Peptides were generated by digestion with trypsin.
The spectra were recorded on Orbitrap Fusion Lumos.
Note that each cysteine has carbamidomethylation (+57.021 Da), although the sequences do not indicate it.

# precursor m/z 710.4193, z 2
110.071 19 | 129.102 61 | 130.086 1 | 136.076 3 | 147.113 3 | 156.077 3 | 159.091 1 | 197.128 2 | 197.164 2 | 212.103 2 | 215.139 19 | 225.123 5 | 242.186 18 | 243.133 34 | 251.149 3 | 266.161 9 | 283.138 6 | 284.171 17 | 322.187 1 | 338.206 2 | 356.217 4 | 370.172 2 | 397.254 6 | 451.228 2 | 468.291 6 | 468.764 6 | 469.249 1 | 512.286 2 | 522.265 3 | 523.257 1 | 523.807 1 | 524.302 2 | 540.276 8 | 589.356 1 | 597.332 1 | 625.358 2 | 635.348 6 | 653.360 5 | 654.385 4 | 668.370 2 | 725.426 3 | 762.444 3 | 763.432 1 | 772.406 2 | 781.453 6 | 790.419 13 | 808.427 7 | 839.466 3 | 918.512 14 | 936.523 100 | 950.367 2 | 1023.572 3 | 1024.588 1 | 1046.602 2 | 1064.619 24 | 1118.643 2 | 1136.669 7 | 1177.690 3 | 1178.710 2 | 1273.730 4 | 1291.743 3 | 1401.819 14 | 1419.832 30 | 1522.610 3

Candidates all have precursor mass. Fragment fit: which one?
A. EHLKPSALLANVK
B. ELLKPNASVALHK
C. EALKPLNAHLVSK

B, i.e. ELLKPNASVALHK. Matching b and y ions: 2 for A, 18 for B and 3 for C.

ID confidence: almost certain
Matched peaks: 147.11 -> y1, 284.17 -> y2, 397.25 -> y3, 468.29 -> y4, 654.39 -> y6, 725.43 -> y7, 839.47 -> y8, 936.52 -> y9, 468.76 -> y9(2+), 1064.62 -> y10, 1177.69 -> y11, 589.36 -> y11(2+), 243.13 -> b2, 356.22 -> b3, 1023.57 -> b10, 512.29 -> b10(2+), 1136.67 -> b11, 1273.73 -> b12, 129.10 -> y1-H2O, 130.09 -> y1-NH3, 266.16 -> y2-H2O, 918.51 -> y9-H2O, 1046.60 -> y10-H2O, 523.81 -> y10-H2O(2+), 524.30 -> y10-NH3(2+), 225.12 -> b2-H2O, 338.21 -> b3-H2O, 1118.64 -> b11-H2O, 215.14 -> a2, 1419.83 -> parent, 212.10 -> PN internal, 242.19 -> LK internal, 251.15 -> LH internal, 283.14 -> PNA internal, 322.19 -> ALH internal, 370.17 -> PNAS internal, 540.28 -> PNASVA internal, 110.07 -> imm. H